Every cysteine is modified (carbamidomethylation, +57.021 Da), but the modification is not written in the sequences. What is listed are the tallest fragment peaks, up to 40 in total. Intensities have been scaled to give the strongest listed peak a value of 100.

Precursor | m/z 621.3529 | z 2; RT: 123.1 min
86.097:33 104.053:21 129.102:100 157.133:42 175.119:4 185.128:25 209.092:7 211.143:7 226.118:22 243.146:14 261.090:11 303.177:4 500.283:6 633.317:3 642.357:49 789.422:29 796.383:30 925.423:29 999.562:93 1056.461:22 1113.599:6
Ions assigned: 175.119 = y1; 303.177 = y2; 642.357 = y5; 789.422 = y6; 999.562 = y8; 500.283 = y8 2+; 1113.599 = y9; 243.146 = b2; 226.118 = b2-NH3; 211.143 = int(PL); 86.097 = L/I immonium
Putative peptide: KNPLFPLEQR
Estimated confidence: 99%
Next best: none in contention
PTMs: none
Monoisotopic mass: 1240.6928 Da
Mass error: -1.3 ppm
Matched intensity: 48%
Backbone bonds with an ion: 6 of 9
Species: Pseudomonas putida
Observed mass: 1240.691 Da
Stretches of unproven order: P3-L4, P6-E8

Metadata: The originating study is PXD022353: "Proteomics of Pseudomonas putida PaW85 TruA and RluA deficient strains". organism=Pseudomonas putida KT2440. Conditions of this sample: strain: PaW85 (KT2440 isogenic); material: whole cells; genotype: truA deletion; medium: M9 glucose + casamino acids; time: mid-log phase. The proteins had been digested by trypsin. Acquisition instrument: LTQ Orbitrap XL.